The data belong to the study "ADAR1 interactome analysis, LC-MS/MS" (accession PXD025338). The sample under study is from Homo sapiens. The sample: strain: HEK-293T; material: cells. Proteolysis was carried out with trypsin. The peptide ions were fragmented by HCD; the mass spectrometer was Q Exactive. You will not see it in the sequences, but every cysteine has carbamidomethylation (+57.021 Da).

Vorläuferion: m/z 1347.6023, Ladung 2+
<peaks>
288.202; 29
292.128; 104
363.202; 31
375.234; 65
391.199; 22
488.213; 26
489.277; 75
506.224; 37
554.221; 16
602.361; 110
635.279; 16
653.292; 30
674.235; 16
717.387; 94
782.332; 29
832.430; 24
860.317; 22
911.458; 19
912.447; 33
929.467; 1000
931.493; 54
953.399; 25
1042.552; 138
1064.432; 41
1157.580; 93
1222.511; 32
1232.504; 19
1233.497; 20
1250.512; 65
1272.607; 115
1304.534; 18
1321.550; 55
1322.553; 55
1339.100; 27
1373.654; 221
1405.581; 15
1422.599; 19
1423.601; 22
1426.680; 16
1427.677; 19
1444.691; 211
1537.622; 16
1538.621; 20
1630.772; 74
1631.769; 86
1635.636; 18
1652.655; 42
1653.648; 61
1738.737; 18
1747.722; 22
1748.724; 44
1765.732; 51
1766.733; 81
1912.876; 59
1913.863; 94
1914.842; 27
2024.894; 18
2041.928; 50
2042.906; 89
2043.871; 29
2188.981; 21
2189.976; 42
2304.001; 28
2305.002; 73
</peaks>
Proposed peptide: AGYVDFENGQ(-17.03)WATDDIPDDLNSIR [75%]; or AGYVDFEN(-17.03)GQWATDDIPDDLNSIR [15%]
Organism: Homo sapiens
Labelled peaks for the leading candidate: 288.20: y2, 292.13: b3, 363.20: a4, 375.23: y3, 391.20: b4, 488.21: b5-H2O, 489.28: y4, 506.22: b5, 602.36: y5, 635.28: b6-H2O, 653.29: b6, 717.39: y6, 782.33: b7, 911.46: y8-H2O, 912.45: y8-NH3, 929.47: y8, 953.40: b9, 1042.55: y9, 1064.43: b10, 1157.58: y10, 1222.51: a11, 1232.50: b11-H2O, 1233.50: b11-H2O iso1, 1250.51: b11, 1272.61: y11, 1321.55: b12, 1322.55: b12 iso1, 1339.10: precursor-NH3 2+, 1373.65: y12, 1405.58: b13-NH3, 1422.60: b13, 1423.60: b13 iso1, 1426.68: y13-H2O, 1427.68: y13-H2O iso1, 1444.69: y13, 1537.62: b14, 1538.62: b14 iso1, 1630.77: y14, 1631.77: y14 iso1, 1635.64: b15-NH3, 1652.66: b15, 1653.65: b15 iso1, 1747.72: b16-H2O, 1748.72: b16-H2O iso1, 1765.73: b16, 1766.73: b16 iso1, 1912.88: y17, 2024.89: y18-NH3, 2188.98: y19, 2189.98: y19 iso1, 2304.00: y20, 2305.00: y20 iso1